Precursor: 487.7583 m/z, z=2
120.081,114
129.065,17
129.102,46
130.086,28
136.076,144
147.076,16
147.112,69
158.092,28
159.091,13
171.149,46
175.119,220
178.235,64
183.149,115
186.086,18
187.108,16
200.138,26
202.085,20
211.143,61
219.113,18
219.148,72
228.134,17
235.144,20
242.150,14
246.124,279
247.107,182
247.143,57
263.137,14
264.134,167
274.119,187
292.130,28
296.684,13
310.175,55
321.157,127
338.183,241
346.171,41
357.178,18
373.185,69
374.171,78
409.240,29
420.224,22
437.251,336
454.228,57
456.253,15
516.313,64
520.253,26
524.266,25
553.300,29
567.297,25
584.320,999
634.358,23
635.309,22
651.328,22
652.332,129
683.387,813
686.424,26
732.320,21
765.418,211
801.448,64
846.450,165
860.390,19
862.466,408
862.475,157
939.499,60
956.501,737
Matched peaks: 175.119 = y(1), 338.183 = y(2), 437.251 = y(3), 584.320 = y(4), 683.387 = y(5), 846.450 = y(6), 292.130 = b(2), 158.092 = y(1)-NH3, 321.157 = y(2)-NH3, 420.224 = y(3)-NH3, 567.297 = y(4)-NH3, 274.119 = b(2)-H2O, 373.185 = b(3)-H2O, 374.171 = b(3)-NH3, 520.253 = b(4)-H2O, 264.134 = a(2), 219.148 = internal VF-CO, 235.144 = internal YV-CO, 247.143 = internal VF, 263.137 = internal YV, 120.081 = imm F, 136.076 = imm Y
Putative IDs:
#1 QYVFVYR, 99%
Mods: none
Molecular formula: C48H67N11O11
Monoisotopic mass: 973.5022 Da
Precursor mass error: -0.1 ppm
Matched intensity: 54%
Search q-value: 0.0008
Neutral mass: 973.502 Da
Order not shown by the fragments: none

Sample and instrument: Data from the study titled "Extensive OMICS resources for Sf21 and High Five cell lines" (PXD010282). Organisms in this study: Spodoptera frugiperda and Trichoplusia ni. Conditions of this sample: strain: High Five; material: cells; extract: tryptic peptides, high pH reversed-phase prefractionated; method: MaxQuant Andromeda peak list, HCD FTMS. Digestion of the proteins employed trypsin. Processing: isotope clusters collapsed and converted to charge 1; other peaks left as measured.